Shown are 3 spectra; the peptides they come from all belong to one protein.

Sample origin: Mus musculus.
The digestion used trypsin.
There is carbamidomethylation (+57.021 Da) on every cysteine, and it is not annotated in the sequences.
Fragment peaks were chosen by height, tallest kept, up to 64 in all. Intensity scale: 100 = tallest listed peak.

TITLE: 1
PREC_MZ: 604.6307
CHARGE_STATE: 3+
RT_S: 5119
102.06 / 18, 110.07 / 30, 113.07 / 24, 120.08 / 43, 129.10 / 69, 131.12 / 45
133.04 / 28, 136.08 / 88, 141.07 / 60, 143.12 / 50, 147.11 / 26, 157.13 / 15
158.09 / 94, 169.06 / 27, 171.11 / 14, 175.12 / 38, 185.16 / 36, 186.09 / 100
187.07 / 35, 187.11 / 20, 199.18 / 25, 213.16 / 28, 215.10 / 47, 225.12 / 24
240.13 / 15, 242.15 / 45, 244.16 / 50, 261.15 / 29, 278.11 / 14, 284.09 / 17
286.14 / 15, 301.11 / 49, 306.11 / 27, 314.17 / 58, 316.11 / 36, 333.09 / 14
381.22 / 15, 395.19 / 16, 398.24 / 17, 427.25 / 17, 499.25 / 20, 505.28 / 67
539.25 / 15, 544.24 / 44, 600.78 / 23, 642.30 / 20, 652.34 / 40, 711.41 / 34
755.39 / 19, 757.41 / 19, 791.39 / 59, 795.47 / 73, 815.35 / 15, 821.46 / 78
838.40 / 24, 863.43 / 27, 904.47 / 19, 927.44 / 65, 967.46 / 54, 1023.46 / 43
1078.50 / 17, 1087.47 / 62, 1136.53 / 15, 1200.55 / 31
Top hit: NADVVLLCGDLNM[+15.9949]HPK, probability 0.99
Identified fragments:
mz,ion
147.11,y(1) +K
244.16,y(2) +P
381.22,y(3) +H
642.30,y(5) +NM[+15.9949]
755.39,y(6) +L
927.44,y(8) +GD
1087.47,y(9) +C
544.24,y(9)++
1200.55,y(10) +L
600.78,y(10)++
186.09,b(2) +NA
301.11,b(3) +D
499.25,b(5) +VV
129.10,y(1)-H2O
863.43,y(8)-CH4SO
1023.46,y(9)-CH4SO
169.06,b(2)-NH3
284.09,b(3)-NH3
158.09,a(2)
286.14,internal-ADV
314.17,internal-DVV
333.09,internal-CGD
427.25,internal-DVVL
110.07,immonium H
133.04,immonium C(cam)

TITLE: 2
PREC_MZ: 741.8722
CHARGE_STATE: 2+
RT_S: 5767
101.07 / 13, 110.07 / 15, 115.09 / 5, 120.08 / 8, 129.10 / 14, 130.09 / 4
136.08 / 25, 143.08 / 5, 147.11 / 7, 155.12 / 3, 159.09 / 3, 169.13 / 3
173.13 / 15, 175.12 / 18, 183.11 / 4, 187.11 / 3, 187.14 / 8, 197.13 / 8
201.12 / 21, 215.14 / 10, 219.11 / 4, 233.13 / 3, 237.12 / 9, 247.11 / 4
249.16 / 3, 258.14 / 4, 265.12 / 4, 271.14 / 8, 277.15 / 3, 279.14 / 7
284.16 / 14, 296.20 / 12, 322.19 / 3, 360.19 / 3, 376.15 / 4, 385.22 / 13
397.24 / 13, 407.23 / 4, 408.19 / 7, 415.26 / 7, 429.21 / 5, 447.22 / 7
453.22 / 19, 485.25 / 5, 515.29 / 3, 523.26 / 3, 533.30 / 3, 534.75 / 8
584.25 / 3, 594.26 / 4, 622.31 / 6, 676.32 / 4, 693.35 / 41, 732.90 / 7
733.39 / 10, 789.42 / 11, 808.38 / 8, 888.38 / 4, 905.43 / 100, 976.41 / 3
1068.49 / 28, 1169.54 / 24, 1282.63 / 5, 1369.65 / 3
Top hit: LSLTYPDAHYFR, probability 0.99
Identified fragments:
mz,ion
175.12,y(1) +R
322.19,y(2) +F
485.25,y(3) +Y
622.31,y(4) +H
693.35,y(5) +A
808.38,y(6) +D
905.43,y(7) +P
453.22,y(7)++
1068.49,y(8) +Y
534.75,y(8)++
1169.54,y(9) +T
1369.65,y(11) +SL
201.12,b(2) +LS
415.26,b(4) +LT
676.32,y(5)-NH3
183.11,b(2)-H2O
296.20,b(3)-H2O
397.24,b(4)-H2O
173.13,a(2)
187.14,internal-LT-CO
197.13,internal-LT-H2O
215.14,internal-LT
237.12,internal-TY-CO
247.11,internal-TY-H2O
265.12,internal-TY
376.15,internal-YPD
584.25,internal-PDAHY
110.07,immonium H
120.08,immonium F
136.08,immonium Y

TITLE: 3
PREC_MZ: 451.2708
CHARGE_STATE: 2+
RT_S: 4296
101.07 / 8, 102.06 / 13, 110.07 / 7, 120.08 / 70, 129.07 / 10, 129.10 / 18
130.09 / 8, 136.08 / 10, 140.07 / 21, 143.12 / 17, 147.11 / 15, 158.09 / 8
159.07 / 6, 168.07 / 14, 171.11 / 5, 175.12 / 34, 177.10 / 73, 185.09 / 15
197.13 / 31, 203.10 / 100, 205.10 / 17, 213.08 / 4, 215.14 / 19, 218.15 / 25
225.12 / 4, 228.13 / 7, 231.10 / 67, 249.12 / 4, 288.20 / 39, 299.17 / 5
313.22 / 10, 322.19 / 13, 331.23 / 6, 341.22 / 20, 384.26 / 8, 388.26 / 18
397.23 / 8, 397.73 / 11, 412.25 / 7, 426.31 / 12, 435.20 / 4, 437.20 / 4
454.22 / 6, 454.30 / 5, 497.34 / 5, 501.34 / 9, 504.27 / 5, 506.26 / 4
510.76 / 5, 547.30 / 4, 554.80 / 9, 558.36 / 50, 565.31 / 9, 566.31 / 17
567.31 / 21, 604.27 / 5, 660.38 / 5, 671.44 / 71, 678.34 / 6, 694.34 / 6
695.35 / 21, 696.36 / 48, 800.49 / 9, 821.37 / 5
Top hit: TELGLGIAK, probability 0.99
Identified fragments:
mz,ion
147.11,y(1) +K
218.15,y(2) +A
331.23,y(3) +I
388.26,y(4) +G
501.34,y(5) +L
558.36,y(6) +G
671.44,y(7) +L
800.49,y(8) +E
231.10,b(2) +TE
129.10,y(1)-H2O
130.09,y(1)-NH3
313.22,y(3)-H2O
213.08,b(2)-H2O
203.10,a(2)
228.13,internal-GLG
341.22,internal-LGLG
102.06,immonium E

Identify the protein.
Sphingomyelin phosphodiesterase 2 (Smpd2, O70572).

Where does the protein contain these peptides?
LSLTYPDAHYFR (63-74), NADVVLLCGDLNMHPK (169-184), TELGLGIAK (311-319).

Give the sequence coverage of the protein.
37 of its 419 residues (9%).